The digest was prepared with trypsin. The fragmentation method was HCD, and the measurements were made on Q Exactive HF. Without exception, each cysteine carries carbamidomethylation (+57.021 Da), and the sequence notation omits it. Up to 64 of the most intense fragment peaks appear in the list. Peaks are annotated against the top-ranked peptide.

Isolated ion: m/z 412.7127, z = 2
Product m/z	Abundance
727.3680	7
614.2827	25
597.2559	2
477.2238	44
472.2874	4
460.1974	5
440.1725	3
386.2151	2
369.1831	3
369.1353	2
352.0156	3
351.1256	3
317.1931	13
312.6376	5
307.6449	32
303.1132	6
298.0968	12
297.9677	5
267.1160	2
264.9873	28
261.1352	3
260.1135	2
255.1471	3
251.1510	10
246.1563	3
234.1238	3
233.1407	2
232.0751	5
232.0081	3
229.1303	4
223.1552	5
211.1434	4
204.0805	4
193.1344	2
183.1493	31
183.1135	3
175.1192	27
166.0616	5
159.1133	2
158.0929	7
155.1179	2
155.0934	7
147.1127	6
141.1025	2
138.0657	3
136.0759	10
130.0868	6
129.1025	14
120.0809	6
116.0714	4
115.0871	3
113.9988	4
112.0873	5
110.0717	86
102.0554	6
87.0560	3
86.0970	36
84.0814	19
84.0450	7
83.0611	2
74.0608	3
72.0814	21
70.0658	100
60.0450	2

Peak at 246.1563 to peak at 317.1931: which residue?
That is a gap of 71.0368, so it matches alanine (A) (residue mass 71.0371).

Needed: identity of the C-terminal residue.
R, arginine.

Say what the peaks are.
175.1192 [y1], 246.1563 [y2], 317.1931 [y3], 477.2238 [y4], 614.2827 [y5], 307.6449 [y5++], 727.3680 [y6], 211.1434 [b2], 158.0929 [y1-NH3], 229.1303 [y2-NH3], 460.1974 [y4-NH3], 597.2559 [y5-NH3], 193.1344 [b2-H2O], 183.1493 [a2], 204.0805 [internal-CA-CO], 223.1552 [internal-LH-CO], 232.0751 [internal-CA], 251.1510 [internal-LH], 298.0968 [internal-HC], 303.1132 [internal-CAA], 369.1353 [internal-HCA], 440.1725 [internal-HCAA], 70.0658 [Imm-P], 86.0970 [Imm-L/I], 110.0717 [Imm-H], 112.0873 [Imm-R-NH3]

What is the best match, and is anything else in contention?
PLHCAAR, probability 99%

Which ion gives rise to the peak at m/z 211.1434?
Peak at m/z 211.1434, assigned b2: the first 2 residues (PL), charge 1+.